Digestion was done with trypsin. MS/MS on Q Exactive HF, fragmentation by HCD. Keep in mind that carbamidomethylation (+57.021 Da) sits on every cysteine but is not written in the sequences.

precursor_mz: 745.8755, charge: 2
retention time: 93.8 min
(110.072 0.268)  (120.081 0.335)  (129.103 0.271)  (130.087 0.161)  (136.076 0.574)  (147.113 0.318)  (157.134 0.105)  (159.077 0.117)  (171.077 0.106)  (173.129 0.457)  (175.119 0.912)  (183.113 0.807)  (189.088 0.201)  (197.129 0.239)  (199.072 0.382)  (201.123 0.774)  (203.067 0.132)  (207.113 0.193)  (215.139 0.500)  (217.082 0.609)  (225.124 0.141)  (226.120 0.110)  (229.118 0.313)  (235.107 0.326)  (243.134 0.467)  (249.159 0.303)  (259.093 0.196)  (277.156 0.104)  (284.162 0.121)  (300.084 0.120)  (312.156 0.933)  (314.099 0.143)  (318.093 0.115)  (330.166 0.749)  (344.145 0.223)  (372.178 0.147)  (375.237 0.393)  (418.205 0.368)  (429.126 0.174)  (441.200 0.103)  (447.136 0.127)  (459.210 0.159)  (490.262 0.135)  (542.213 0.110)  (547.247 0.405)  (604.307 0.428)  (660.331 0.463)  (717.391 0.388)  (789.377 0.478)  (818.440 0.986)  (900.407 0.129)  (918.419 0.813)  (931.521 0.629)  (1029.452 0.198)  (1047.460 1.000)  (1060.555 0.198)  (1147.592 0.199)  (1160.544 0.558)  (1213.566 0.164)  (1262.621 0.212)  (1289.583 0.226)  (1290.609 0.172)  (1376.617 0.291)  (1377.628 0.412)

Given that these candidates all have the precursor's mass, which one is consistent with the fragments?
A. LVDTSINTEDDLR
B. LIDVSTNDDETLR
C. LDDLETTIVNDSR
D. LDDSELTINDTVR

It's D: LDDSELTINDTVR. Ion types: b and y; matched: 2 for A, 2 for B, 6 for C and 13 for D.

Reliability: 0.99
Peak assignments:
y1 175.119
a2 201.123
b2 229.118
int. DDS-H2O 300.084
int. DDS 318.093
b3 344.145
y3 375.237
int. DDSE 447.136
y4 490.262
b5-H2O 542.213
y5 604.307
y6 717.391
y7 818.440
y8 931.521
y9 1060.555
y10 1147.592
y11 1262.621
y12 1377.628
Likely also present: ISELEEELENER, charge 2, m/z 745.36; its peaks: b3 330.166, y3 418.205, y4 547.247, y5 660.331, y6 789.377, y7 918.419, y8 1047.460, y9 1160.544, y10 1289.583, y11 1376.617